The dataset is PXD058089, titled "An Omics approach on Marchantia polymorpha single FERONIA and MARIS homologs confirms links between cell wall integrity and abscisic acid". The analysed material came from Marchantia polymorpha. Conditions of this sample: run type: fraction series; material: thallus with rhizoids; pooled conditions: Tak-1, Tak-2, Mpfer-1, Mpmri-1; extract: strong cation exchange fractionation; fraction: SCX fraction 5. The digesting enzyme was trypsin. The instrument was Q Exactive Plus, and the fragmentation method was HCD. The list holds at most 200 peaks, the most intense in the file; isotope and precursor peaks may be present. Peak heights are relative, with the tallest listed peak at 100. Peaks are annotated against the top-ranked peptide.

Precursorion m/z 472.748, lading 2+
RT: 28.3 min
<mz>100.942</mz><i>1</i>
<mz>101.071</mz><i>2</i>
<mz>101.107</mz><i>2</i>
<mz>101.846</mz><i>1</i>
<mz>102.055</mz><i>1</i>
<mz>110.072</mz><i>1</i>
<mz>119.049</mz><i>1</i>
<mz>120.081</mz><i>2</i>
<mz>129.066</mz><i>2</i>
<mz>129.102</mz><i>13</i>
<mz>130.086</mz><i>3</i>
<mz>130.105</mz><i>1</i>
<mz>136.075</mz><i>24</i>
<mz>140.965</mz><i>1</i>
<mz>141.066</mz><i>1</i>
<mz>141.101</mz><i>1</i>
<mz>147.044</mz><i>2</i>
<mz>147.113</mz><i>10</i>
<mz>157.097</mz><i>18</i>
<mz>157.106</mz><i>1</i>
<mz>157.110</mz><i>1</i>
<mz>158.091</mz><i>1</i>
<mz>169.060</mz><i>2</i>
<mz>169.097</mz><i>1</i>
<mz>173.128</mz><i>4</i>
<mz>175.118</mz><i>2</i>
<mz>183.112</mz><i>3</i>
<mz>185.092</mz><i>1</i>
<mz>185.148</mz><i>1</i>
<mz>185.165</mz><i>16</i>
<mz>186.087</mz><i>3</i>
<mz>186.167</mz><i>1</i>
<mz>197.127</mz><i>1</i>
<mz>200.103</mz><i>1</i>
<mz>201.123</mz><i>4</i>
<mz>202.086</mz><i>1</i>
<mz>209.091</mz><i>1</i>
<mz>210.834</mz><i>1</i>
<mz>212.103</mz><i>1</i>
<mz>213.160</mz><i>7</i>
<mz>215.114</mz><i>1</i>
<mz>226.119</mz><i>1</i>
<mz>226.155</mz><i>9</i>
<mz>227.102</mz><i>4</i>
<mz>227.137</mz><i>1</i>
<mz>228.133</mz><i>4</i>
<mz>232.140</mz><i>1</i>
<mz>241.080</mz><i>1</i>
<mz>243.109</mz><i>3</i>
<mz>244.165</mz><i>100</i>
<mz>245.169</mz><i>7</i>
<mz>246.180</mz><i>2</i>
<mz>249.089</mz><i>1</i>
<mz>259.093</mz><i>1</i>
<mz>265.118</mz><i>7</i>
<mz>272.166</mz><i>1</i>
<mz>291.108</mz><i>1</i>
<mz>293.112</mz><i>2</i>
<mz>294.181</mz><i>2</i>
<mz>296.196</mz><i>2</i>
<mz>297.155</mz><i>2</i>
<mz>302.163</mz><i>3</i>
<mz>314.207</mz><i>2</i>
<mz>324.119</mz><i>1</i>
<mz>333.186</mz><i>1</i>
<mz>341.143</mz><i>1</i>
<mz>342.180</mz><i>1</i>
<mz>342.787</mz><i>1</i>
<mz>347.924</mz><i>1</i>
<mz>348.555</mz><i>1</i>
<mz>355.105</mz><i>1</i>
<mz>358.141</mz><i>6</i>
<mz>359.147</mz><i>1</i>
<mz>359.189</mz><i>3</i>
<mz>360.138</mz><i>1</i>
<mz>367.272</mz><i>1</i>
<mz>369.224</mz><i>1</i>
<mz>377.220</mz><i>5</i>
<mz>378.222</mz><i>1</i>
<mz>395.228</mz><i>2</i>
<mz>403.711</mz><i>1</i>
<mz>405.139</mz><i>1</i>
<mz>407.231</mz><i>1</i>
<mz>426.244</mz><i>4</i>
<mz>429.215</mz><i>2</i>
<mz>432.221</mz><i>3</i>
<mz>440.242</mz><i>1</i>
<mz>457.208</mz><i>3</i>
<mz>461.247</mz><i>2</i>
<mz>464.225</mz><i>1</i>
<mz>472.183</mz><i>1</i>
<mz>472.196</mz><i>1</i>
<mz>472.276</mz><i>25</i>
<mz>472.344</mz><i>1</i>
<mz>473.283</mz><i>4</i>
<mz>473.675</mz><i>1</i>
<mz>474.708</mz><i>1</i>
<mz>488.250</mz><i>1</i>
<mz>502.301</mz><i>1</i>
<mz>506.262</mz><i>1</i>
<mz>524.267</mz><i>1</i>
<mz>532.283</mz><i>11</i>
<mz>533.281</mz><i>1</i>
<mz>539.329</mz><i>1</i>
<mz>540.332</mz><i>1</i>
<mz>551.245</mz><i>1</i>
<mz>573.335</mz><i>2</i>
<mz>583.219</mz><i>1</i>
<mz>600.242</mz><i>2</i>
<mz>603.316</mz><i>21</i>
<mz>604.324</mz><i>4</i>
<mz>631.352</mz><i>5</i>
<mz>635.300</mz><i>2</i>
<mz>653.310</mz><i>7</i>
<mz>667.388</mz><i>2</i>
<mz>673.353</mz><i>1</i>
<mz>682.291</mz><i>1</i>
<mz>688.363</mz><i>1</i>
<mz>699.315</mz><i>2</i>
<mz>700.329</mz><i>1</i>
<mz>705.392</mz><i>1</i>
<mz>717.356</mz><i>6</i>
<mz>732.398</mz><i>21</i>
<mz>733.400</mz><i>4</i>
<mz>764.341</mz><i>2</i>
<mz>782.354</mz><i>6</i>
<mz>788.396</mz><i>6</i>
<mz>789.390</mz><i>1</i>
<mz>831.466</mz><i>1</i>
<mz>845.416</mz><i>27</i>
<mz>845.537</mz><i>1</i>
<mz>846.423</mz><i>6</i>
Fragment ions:
K immonium 101.107
E immonium 102.055
a2+ 129.102
y1-NH3+ 130.086
a2+ 13C 130.105
y1+ 147.113
b2+ 157.097
b3+ 228.133
int(GAN) 243.109
y2+ 246.180
y5++ 302.163
int(NPE) 341.143
b4+ 342.180
int(PEM) 358.141
int(PEM) 13C 359.147
y6++ 359.189
y3+ 377.220
y3+ 13C 378.222
int(PEMV) 457.208
parent-NH3++ 464.225
int(NPEM) 472.183
y4-H2O+ 488.250
y4+ 506.262
b6-NH3+ 551.245
y5+ 603.316
y5+ 13C 604.324
b7-NH3+ 682.291
b7+ 699.315
y6-NH3+ 700.329
y6+ 717.356
y7+ 788.396
y8+ 845.416
y8+ 13C 846.423
Call: VGANPEMVK
Est. probability: 99%
Monoisotopic mass: 943.4797 Da
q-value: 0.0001
Organism: Marchantia polymorpha
Observed mass: 943.481 Da